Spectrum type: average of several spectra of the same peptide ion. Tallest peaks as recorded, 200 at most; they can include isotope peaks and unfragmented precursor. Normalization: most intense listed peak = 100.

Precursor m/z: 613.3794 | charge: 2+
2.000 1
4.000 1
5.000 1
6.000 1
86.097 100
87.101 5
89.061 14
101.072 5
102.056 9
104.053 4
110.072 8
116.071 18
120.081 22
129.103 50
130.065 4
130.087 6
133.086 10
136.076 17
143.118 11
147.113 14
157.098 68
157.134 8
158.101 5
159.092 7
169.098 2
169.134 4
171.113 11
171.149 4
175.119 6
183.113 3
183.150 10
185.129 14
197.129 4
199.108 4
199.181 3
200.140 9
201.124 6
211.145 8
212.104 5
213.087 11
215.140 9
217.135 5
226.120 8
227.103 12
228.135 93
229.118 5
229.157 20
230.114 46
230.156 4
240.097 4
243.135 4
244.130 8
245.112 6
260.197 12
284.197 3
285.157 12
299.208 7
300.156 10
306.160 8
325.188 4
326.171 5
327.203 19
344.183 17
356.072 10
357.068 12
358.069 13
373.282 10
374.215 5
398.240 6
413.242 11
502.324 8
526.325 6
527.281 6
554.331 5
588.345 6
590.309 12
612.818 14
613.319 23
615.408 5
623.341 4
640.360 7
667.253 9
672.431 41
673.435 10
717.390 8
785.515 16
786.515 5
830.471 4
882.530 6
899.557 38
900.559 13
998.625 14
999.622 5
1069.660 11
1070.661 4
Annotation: 147.11 is y1 +K, 260.20 is y2 +L, 373.28 is y3 +I, 502.32 is y4 +E, 615.41 is y5 +L, 672.43 is y6 +G, 785.52 is y7 +I, 899.56 is y8 +N, 998.63 is y9 +V, 1069.66 is y10 +A, 157.10 is b1 +(carb)-L, 228.14 is b2 +A, 327.20 is b3 +V, 554.33 is b5 +NI, 130.09 is y1-NH3, 882.53 is y8-NH3, 526.33 is y10-H2O++, 129.10 is a1, 200.14 is a2, 299.21 is a3, 143.12 is internal-AV-CO, 171.11 is internal-AV, 215.14 is internal-LE-CO, 243.14 is internal-LE, 284.20 is internal-IGL, 285.16 is internal-AVN, 300.16 is internal-GLE, 398.24 is internal-AVNI, 413.24 is internal-IGLE, 86.10 is L/I immonium, 102.06 is E immonium, 87.10 is L/I immonium isotope, 158.10 is b1 isotope, 673.44 is y6 isotope, 786.52 is y7 isotope, 900.56 is y8 isotope, 999.62 is y9 isotope, 1070.66 is y10 isotope
Peptide call: (carb)-LAVNIGLEILK
Estimated confidence: secure
Modified residues: carbamylation on the N-terminus
Calculated mass: 1224.7442 Da
Share of listed intensity explained: 58%
Cleavages seen: 10 of 10
Taxon: Escherichia coli
Residues the ladder does not order: none

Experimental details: In terms of species, the sample is from Escherichia coli. Fragmentation used: HCD.